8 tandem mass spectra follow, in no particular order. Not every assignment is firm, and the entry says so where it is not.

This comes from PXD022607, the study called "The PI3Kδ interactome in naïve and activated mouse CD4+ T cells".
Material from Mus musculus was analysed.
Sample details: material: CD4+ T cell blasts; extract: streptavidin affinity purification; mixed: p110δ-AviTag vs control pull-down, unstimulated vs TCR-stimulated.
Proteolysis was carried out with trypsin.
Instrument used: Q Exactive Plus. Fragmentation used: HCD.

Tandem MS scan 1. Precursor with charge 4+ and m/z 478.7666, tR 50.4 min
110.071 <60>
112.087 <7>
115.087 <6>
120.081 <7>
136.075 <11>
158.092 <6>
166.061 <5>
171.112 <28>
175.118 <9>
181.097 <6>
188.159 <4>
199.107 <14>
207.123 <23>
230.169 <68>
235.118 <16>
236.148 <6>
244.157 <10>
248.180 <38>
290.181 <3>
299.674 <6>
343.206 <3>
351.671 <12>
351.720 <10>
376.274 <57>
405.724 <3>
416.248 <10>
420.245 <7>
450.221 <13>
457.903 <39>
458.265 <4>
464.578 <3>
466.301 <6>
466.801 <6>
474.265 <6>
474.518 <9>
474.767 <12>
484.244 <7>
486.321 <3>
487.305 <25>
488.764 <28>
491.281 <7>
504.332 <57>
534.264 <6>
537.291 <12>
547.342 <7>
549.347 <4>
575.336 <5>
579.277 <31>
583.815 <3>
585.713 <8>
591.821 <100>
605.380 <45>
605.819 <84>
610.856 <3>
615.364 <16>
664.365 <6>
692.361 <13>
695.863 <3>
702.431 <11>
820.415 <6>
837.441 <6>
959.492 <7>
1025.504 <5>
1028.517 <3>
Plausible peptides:
1. [TMT6plex]-WM[Dioxidation]LAGRPHPTQK[TMT6plex] [0.90]
Formula: C80[13C]8H140N22[15N]2O21S
Cleavages seen: 11 of 11
Source protein: Acetyl-CoA carboxylase 1 (Acaca, Q5SWU9)
Assigned peaks: 605.819 [b8 2+] | 230.169 [whole tag] | 110.071 [immonium H] | 376.274 [y1] | 504.332 [y2] | 605.380 [y3] | 579.277 [b2] | 488.764 [b6 2+] | 171.112 [internal-PT-CO] | 487.305 [y2-NH3] | 207.123 [internal-PH-CO] | 235.118 [internal-PH] | 199.107 [internal-PT] | 692.361 [b3] | 474.767 [prec-H2O 4+ 13C2] | 537.291 [b7 2+] | 702.431 [y4] | 416.248 [b1] | 351.720 [y4 2+] | 244.157 [y2-NH3 2+] | 474.518 [prec-H2O 4+ 13C] | 420.245 [y5 2+] | 112.087 [immonium R-NH3] | 959.492 [b6-NH3] | 181.097 [internal-PT-H2O] | 474.265 [prec-H2O 4+] | 820.415 [b5] | 664.365 [a3] | 575.336 [y8 2+] | 610.856 [y9 2+] | 486.321 [y2-H2O] | 343.206 [y4-NH3 2+] | 695.863 [b10-H2O 2+]

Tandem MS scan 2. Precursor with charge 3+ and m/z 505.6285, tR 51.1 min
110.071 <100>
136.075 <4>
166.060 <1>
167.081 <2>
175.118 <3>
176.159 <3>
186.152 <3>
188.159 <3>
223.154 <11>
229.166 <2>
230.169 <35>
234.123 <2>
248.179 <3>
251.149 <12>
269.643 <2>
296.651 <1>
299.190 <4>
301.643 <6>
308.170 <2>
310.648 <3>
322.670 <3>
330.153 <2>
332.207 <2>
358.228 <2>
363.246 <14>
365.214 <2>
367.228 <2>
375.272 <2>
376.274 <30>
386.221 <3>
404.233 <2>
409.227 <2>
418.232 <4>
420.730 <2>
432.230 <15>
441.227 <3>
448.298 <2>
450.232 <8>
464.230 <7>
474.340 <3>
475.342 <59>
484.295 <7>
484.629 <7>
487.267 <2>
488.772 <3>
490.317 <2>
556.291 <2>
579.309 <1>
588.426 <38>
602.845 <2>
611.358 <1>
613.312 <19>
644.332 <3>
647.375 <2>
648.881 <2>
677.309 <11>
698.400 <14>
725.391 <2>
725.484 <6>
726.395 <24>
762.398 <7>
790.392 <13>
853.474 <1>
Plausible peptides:
1. [TMT6plex]-SSM[Oxidation]S[Dehydrated]GLHLVK[TMT6plex] [0.60]
2. [TMT6plex]-S[Dehydrated]SM[Oxidation]SGLHLVK[TMT6plex] [0.20]
3. [TMT6plex]-SS[Dehydrated]M[Oxidation]SGLHLVK[TMT6plex] [0.05]
Source protein: Acetyl-CoA carboxylase 1 (Acaca, Q5SWU9)
Assigned peaks for the leading candidate: 110.071 [immonium H] | 475.342 [y2] | 588.426 [y3] | 230.169 [whole tag] | 376.274 [y1] | 726.395 [b6-CH4SO] | 613.312 [b5-CH4SO] | 363.246 [y4 2+] | 790.392 [b6] | 251.149 [internal-LH] | 223.154 [internal-LH-CO] | 677.309 [b5] | 484.629 [prec-CH4SO 3+ 13C] | 484.295 [prec-CH4SO 3+] | 464.230 [b7 2+] | 762.398 [a6] | 725.484 [y4] | 386.221 [b2-H2O] | 556.291 [b4-CH4SO] | 404.233 [b2] | 308.170 [internal-GLH] | 487.267 [b3-CH4SO] | 448.298 [y6 2+]

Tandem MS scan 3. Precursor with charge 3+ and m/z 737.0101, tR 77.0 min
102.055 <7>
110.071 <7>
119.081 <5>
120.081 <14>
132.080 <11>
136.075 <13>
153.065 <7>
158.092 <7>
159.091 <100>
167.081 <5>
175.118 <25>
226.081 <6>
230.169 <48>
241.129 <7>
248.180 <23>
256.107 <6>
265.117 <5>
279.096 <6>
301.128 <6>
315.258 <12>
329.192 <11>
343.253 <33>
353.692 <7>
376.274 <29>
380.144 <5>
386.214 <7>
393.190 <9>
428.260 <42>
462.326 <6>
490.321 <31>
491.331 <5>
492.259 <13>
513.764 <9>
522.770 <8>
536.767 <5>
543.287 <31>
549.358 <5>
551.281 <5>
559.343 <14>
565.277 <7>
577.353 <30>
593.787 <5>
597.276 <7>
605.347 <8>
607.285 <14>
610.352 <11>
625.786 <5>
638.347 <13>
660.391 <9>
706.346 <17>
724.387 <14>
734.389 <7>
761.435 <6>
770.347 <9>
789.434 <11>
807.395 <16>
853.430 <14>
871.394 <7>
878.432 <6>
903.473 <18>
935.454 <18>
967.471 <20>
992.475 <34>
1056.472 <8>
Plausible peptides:
1. [TMT6plex]-LFSM[Oxidation]ENWGGATFDVAM[Dioxidation]R [0.85]
Formula: C94[13C]4H146N23[15N]O30S2
Cleavages seen: 10 of 16
Assigned peaks: 159.091 [immonium W] | 230.169 [whole tag] | 343.253 [b1] | 490.321 [b2] | 577.353 [b3] | 175.118 [y1] | 967.471 [b6] | 903.473 [b6-CH4SO] | 559.343 [b3-H2O] | 120.081 [immonium F] | 724.387 [b4] | 853.430 [b5] | 315.258 [a1] | 789.434 [b5-CH4SO] | 660.391 [b4-CH4SO] | 770.347 [y6] | 1056.472 [y10] | 102.055 [immonium E] | 871.394 [y7] | 158.092 [y1-NH3] | 462.326 [a2] | 301.128 [internal-WGG] | 549.358 [a3]

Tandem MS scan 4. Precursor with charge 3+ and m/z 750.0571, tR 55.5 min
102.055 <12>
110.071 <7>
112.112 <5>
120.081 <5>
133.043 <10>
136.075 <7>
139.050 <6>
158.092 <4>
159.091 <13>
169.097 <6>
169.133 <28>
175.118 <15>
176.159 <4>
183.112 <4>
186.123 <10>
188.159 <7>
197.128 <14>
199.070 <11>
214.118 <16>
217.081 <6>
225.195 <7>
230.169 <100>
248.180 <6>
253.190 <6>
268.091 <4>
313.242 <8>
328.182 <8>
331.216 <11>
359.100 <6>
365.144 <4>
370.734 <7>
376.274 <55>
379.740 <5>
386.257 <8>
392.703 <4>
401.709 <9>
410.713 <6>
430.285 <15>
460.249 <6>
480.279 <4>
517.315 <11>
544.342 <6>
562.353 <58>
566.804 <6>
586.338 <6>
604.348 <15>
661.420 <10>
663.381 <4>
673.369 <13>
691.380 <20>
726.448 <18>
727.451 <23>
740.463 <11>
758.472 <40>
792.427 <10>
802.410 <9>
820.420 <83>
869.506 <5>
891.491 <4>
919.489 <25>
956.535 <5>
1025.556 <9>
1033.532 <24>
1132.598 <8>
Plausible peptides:
1. [TMT6plex]-TVSSSEVNVC[Carbamidomethyl]S[Dehydrated]EPVWK[TMT6plex] [0.65]
2. [TMT6plex]-TVSSSEVNVC[Carbamidomethyl]SE[Dehydrated]PVWK[TMT6plex] [0.25]
Assigned peaks for the leading candidate: 230.169 [whole tag] | 820.420 [b6] | 562.353 [y2] | 376.274 [y1] | 758.472 [y4] | 169.133 [internal-PV-CO] | 919.489 [b7] | 1033.532 [b8] | 691.380 [b5] | 214.118 [internal-VN] | 430.285 [b2] | 604.348 [b4] | 197.128 [internal-PV] | 673.369 [b5-H2O] | 159.091 [immonium W] | 102.055 [immonium E] | 331.216 [b1] | 517.315 [b3] | 740.463 [y4-H2O] | 199.070 [internal-S[Dehydrated]E] | 792.427 [a6] | 661.420 [y3] | 133.043 [immonium C(cam)] | 186.123 [internal-VN-CO] | 802.410 [b6-H2O] | 1132.598 [b9] | 359.100 [internal-C[Carbamidomethyl]S[Dehydrated]E] | 586.338 [b4-H2O] | 217.081 [internal-SE] | 544.342 [y2-H2O] | 956.535 [y6] | 869.506 [y5-H2O] | 379.740 [y4 2+] | 891.491 [a7] | 663.381 [a5]

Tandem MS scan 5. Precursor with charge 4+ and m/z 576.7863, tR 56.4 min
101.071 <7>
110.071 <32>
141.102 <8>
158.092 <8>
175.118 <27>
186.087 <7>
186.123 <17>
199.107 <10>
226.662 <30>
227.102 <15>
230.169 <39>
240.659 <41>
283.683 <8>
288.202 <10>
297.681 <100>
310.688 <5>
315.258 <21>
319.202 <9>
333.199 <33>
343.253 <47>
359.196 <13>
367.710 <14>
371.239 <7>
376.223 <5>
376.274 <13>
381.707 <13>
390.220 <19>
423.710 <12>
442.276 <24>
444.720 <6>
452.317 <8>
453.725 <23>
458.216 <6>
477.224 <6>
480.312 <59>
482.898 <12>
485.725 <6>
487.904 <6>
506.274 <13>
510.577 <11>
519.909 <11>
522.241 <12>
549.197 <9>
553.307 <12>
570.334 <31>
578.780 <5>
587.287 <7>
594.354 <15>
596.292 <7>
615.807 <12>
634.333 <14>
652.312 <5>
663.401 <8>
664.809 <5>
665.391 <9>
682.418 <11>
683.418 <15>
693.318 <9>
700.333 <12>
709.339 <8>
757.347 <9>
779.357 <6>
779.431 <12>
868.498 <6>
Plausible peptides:
1. [TMT6plex]-IHNANPELTDGQIQAM[Oxidation]LR plus a calcium ion in place of two protons (+37.947 Da), site not determined [0.90]
Source protein: Acetyl-CoA carboxylase 1 (Acaca, Q5SWU9)
Assigned peaks: 297.681 [b3 2+] | 480.312 [b2] | 343.253 [b1] | 240.659 [b2 2+] | 230.169 [whole tag] | 333.199 [b4 2+] | 110.071 [immonium H] | 570.334 [y5-CH4SO] | 175.118 [y1] | 442.276 [y4-CH4SO] | 315.258 [a1] | 390.220 [b5 2+] | 594.354 [b3] | 683.418 [y6-CH4SO] | 634.333 [y5] | 506.274 [y4] | 381.707 [b5-NH3 2+] | 522.241 [b7 2+] | 779.431 [b5] | 288.202 [y2] | 665.391 [b4] | 158.092 [y1-NH3] | 452.317 [a2] | 371.239 [y3-CH4SO] | 101.071 [immonium Q] | 186.087 [internal-NA] | 779.357 [b12 2+] | 868.498 [y8-CH4SO] | 578.780 [b8 2+]

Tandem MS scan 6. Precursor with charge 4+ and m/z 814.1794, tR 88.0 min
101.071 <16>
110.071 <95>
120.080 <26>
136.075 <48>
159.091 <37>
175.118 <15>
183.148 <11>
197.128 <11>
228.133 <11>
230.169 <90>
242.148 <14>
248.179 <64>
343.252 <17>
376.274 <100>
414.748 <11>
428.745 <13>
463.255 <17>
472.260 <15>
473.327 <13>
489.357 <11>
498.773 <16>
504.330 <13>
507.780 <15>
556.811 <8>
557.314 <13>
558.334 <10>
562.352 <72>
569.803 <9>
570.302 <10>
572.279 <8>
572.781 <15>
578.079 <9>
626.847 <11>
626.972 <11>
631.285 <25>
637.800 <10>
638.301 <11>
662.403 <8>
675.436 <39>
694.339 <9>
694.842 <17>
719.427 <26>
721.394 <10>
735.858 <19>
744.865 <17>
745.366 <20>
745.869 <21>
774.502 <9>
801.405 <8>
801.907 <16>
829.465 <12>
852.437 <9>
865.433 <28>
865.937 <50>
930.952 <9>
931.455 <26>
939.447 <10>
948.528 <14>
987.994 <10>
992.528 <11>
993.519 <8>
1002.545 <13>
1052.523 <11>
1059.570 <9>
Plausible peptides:
1. [TMT6plex]-NGDDLRQDMLTLQMIQLM[Oxidation]DVLWK[TMT6plex] picked at isotope +3 [0.85]
Formula: C136[13C]8H238N34[15N]2O42S3
Cleavages seen: 12 of 22
Assigned peaks: 376.274 [y1] | 230.169 [whole tag] | 562.352 [y2] | 865.937 [b13 2+ 13C] | 675.436 [y3] | 159.091 [immonium W] | 865.433 [b13 2+] | 931.455 [b14 2+ 13C] | 631.285 [b4] | 745.869 [b11 2+ 13C2] | 745.366 [b11 2+ 13C] | 735.858 [b11-H2O 2+] | 694.842 [b10 2+ 13C] | 744.865 [b11 2+] | 801.907 [b12 2+ 13C] | 101.071 [immonium Q] | 572.781 [b8 2+ 13C] | 638.301 [b9 2+ 13C] | 637.800 [b9 2+] | 774.502 [y4] | 694.339 [b10 2+] | 930.952 [b14 2+] | 572.279 [b8 2+] | 801.405 [b12 2+]

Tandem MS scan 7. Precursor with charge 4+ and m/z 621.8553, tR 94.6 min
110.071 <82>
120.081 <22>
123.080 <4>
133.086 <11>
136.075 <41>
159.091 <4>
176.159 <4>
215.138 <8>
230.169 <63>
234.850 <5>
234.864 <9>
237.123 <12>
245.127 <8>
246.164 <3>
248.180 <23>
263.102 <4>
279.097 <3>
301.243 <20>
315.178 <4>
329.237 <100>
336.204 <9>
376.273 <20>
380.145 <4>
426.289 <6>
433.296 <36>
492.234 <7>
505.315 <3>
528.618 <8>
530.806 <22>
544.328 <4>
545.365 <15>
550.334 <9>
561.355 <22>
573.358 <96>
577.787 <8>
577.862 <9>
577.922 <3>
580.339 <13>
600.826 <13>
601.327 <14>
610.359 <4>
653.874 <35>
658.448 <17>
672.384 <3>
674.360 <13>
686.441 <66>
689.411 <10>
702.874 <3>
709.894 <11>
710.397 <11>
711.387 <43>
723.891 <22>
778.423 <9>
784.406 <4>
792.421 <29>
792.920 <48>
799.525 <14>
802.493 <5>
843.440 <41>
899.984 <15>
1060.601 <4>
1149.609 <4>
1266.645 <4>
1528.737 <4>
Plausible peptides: unassigned

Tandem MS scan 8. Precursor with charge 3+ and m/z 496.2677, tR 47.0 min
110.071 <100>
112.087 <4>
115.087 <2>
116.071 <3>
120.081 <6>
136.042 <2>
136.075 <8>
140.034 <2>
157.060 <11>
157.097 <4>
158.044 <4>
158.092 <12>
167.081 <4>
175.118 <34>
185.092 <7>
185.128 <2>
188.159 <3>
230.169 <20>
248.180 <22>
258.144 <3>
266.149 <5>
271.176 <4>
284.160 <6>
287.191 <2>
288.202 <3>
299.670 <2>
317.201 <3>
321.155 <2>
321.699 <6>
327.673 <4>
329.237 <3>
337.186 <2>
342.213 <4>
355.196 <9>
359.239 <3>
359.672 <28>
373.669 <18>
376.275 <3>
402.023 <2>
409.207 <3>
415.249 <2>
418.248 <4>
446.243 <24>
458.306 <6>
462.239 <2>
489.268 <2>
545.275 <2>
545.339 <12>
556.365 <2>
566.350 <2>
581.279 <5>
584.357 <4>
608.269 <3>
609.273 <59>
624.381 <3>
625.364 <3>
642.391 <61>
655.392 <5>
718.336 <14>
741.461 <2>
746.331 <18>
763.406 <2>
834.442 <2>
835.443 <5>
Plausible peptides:
1. [TMT6plex]-SEM[Dioxidation]HVPSVALR [0.90]
Formula: C60[13C]4H108N17[15N]O20S
Cleavages seen: 10 of 10
Assigned peaks: 110.071 [immonium H] | 642.391 [y6] | 609.273 [b3] | 175.118 [y1] | 446.243 [b2] | 230.169 [whole tag] | 373.669 [b4 2+] | 746.331 [b4] | 718.336 [a4] | 545.339 [y5] | 158.092 [y1-NH3] | 355.196 [internal-PSVA] | 185.092 [internal-PS] | 284.160 [internal-VPS] | 458.306 [y4] | 321.699 [y6 2+] | 266.149 [internal-VPS-H2O] | 581.279 [a3] | 157.097 [internal-PS-CO] | 167.081 [internal-PS-H2O] | 271.176 [y2-NH3] | 342.213 [y3-NH3] | 112.087 [immonium R-NH3] | 418.248 [a2] | 317.201 [b1] | 625.364 [y6-NH3] | 359.239 [y3] | 258.144 [internal-SVA] | 288.202 [y2] | 624.381 [y6-H2O] | 741.461 [y7] | 185.128 [internal-AL]